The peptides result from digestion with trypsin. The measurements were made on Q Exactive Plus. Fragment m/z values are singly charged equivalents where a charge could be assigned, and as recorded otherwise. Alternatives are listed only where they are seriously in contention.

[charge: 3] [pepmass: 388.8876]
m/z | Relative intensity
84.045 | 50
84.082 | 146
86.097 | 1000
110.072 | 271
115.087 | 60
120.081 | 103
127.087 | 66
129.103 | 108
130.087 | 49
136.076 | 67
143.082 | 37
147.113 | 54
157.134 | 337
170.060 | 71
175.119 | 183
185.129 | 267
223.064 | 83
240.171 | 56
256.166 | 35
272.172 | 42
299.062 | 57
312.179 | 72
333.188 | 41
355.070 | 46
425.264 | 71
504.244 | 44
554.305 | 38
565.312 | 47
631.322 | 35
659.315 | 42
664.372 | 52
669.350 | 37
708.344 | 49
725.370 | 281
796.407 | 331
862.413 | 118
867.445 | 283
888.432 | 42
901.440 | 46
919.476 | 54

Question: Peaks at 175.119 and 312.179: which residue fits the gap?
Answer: The gap comes to 137.060. The residue that fits is histidine (H), residue mass 137.059.

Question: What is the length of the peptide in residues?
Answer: The peptide is 11 residues long.

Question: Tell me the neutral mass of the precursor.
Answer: Neutral mass = 3 × (m/z − 1.00728) = 1163.641 Da.

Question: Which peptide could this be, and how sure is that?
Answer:
1) LALAAGNELHR - confident, 99%

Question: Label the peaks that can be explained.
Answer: 175.119 is y1, 312.179 is y2, 425.264 is y3, 554.305 is y4, 725.370 is y6, 796.407 is y7, 867.445 is y8, 185.129 is b2, 708.344 is y6-NH3, 157.134 is a2, 115.087 is internal AA-CO, 143.082 is internal AA, 256.166 is internal ALA, 84.045 is imm E-H2O, 86.097 is imm L/I, 110.072 is imm H

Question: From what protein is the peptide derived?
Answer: Beta-ketoadipyl-CoA thiolase (pcaF, A0A7H8UH23), residues 366 to 376.